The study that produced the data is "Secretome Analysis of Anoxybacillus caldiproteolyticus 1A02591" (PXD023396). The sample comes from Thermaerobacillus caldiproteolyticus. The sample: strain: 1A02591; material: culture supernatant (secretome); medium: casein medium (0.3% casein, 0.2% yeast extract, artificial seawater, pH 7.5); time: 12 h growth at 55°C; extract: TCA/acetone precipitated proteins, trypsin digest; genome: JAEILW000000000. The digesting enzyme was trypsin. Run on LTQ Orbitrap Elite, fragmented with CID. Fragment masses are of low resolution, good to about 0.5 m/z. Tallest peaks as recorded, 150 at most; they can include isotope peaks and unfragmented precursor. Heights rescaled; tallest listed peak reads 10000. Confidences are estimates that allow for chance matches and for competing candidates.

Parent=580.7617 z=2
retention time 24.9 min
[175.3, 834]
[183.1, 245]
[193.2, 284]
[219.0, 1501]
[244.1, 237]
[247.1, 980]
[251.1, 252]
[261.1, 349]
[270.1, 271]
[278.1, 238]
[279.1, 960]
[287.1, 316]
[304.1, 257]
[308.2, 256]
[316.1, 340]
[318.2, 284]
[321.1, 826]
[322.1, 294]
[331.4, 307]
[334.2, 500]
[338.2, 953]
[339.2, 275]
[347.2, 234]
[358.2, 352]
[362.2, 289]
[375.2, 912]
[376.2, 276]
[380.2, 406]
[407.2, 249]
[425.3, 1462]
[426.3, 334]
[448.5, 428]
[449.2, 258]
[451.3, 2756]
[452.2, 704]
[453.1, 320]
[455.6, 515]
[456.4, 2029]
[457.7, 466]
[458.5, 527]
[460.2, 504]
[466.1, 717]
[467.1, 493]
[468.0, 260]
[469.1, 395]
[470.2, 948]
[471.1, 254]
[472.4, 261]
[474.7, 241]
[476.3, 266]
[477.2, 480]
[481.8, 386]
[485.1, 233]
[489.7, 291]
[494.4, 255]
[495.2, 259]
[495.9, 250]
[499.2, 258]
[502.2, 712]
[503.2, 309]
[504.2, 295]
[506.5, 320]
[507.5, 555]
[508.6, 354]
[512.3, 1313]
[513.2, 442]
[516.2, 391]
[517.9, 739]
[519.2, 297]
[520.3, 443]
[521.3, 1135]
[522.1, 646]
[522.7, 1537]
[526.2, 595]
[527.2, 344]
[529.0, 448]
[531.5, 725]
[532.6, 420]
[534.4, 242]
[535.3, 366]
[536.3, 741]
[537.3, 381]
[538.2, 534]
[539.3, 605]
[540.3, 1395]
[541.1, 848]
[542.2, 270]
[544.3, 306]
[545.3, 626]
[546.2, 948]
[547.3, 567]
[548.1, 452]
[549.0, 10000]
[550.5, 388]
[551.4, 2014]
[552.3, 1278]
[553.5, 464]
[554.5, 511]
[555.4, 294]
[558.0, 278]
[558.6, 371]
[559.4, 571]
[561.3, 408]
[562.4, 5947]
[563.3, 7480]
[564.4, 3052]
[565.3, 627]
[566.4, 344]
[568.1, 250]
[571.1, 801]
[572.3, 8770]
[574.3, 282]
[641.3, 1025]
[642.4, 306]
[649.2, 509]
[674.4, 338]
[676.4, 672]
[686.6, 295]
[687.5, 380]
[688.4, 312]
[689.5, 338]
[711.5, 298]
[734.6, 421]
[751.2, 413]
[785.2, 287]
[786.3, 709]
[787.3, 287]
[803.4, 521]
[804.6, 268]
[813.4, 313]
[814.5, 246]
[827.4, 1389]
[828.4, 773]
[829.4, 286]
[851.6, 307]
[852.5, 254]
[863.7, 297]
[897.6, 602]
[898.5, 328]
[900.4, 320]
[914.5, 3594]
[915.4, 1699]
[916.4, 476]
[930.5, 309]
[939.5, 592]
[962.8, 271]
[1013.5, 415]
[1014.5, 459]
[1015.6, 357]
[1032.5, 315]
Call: M(ox)VSWEHNNK, probability 99%
Modifications: oxidation on M1 | Formula: C49H73N15O16S | Calculated monoisotopic mass: 1159.5080 Da | Mass error: +0.7 ppm | Matched intensity: 18% | Backbone bonds with an ion: 8 of 8 | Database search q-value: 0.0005 | Source protein: Oligopeptide transport system substrate-binding protein (HNR31_001697, A0A7W0BXU7) | Neutral mass: 1159.509 Da
Labelled peaks: 219.0 a2, 247.1 b2, 261.1 y2, 316.1 b3-H2O, 321.1 y5²⁺, 334.2 b3, 375.2 y3, 376.2 y3 M+1, 502.2 b4-H2O, 503.2 b4-H2O M+1, 512.3 y4, 513.2 y4 M+1, 520.3 b4, 641.3 y5, 642.4 y5 M+1, 649.2 b5, 786.3 b6, 787.3 b6 M+1, 827.4 y6, 828.4 y6 M+1, 900.4 b7, 914.5 y7, 915.4 y7 M+1, 1013.5 y8, 1014.5 b8, 1015.6 b8 M+1